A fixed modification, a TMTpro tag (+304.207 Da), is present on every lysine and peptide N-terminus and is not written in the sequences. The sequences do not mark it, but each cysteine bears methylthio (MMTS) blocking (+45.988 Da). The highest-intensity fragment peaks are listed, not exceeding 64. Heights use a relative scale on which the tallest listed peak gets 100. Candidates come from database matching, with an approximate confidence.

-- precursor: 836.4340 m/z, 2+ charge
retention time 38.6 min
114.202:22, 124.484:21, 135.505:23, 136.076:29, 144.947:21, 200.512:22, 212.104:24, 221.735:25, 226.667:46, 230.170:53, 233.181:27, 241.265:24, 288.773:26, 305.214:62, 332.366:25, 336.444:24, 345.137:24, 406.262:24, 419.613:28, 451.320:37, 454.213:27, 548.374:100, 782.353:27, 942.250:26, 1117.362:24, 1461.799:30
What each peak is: 305.21 -> tag ion; 451.32 -> y1+; 454.21 -> b1+; 548.37 -> y2+; 782.35 -> b5+
Candidates, best first:
#1 CGEAALNDPK, likely
Precursor neutral mass: 1670.853 Da

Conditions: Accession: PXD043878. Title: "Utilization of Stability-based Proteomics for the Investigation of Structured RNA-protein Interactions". This sample is of Homo sapiens origin. Sample details: strain: LNCaP; material: nuclear lysate. Proteins were digested with trypsin. The mass spectrometer used was Orbitrap Exploris 480, with HCD as the fragmentation method.